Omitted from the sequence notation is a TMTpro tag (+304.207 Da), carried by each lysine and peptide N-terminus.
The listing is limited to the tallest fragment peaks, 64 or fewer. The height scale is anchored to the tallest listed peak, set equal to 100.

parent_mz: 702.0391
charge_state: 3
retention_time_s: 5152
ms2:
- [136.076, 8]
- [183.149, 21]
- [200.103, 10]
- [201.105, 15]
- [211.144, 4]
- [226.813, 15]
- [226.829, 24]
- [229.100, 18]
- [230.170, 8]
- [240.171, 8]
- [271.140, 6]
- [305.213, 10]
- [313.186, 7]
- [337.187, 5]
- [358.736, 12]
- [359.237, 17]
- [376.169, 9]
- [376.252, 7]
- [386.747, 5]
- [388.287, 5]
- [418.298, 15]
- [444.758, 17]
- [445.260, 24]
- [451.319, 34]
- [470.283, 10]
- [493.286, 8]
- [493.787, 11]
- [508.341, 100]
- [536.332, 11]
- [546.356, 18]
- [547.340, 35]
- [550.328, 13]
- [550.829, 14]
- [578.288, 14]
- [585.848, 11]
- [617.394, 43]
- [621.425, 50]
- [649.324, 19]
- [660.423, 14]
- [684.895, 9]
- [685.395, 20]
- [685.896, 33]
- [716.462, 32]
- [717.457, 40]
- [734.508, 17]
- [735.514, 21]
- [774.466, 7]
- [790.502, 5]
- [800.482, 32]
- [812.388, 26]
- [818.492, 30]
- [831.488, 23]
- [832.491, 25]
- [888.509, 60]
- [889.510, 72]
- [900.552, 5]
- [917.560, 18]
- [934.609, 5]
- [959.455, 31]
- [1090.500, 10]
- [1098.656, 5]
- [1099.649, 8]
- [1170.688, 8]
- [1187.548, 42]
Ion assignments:
578.29,y6
649.32,y7 +A
812.39,y8 +Y
959.46,y9 +F
1090.50,y10 +M
1187.55,y11 +P
418.30,b1 +L
547.34,b2 +E
660.42,b3 +I
818.49,b5 +GT
917.56,b6 +V
800.48,b5-H2O
790.50,a5
376.17,internal PMF
136.08,imm. Y
305.21,tag ion
Ranking:
1) LEIGTVPMFYATASGSR (confidence 99%)
Calculated mass: 2103.0995 Da
Error: -1.9 ppm
Intensity explained: 25%
Cleavages seen: 10 of 16
Protein match: Uncharacterized protein (Bd3618, Q6MHD2)
Protein's organism: Bdellovibrio bacteriovorus
Observed mass: 2103.095 Da

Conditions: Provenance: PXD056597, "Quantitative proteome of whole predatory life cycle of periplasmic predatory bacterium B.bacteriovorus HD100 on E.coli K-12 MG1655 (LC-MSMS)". Sample source (organism): Bdellovibrio bacteriovorus HD100. Experimental condition: strain: HD100 and K-12 MG1655; material: cell pellet; genotype: wild type; medium: Ca/HEPES buffer. Cleaved with trypsin. Source instrument: Orbitrap Fusion Lumos.